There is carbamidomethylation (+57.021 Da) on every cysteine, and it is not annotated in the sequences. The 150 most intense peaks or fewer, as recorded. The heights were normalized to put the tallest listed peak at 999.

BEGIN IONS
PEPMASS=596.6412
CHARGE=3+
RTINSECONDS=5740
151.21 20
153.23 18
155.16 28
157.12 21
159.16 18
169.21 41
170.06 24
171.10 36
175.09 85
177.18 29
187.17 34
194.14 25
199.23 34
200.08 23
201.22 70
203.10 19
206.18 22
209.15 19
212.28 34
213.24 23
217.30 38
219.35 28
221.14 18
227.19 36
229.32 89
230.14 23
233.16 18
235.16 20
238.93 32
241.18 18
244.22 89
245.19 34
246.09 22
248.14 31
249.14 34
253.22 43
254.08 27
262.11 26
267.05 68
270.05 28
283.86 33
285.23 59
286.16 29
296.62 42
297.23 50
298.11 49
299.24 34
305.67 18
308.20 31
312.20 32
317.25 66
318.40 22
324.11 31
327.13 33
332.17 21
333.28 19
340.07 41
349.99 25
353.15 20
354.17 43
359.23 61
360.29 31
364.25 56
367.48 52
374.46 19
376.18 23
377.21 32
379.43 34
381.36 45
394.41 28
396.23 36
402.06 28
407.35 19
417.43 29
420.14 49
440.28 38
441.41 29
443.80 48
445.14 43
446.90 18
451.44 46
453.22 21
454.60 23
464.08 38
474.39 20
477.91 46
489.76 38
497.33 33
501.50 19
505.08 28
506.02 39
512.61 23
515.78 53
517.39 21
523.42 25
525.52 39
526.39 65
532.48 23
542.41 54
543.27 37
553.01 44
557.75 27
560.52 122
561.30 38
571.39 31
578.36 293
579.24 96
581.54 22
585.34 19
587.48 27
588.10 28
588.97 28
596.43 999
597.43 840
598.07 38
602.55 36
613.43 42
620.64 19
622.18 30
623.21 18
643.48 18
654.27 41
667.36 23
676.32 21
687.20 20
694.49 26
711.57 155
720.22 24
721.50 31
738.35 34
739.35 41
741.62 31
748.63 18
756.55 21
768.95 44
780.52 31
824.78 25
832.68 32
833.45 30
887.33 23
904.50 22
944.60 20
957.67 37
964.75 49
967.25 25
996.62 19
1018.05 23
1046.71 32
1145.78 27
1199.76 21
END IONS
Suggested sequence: ALTDHSLPEIGQFFGR
Confidence: 90%
Monoisotopic mass: 1786.9002 Da
Precursor error: +0.9 ppm
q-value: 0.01
Source protein: Chromosomal replication initiator protein DnaA (dnaA, Q9RYE7)
Location: 407-422
Organism: Deinococcus radiodurans
Order not fixed by the main ion series: A1-E9, F14-G15
Assigned peaks:
175.09: y1
379.43: y3
526.39: y4
654.27: y5
711.57: y6
964.75: b9

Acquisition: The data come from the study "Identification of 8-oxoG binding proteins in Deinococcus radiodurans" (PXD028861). Sample: Deinococcus radiodurans R1 = ATCC 13939 = DSM 20539. Peptides were produced with trypsin as the protease. Peptides were fragmented with HCD. The fragment scans are low resolution (about ±0.5 m/z).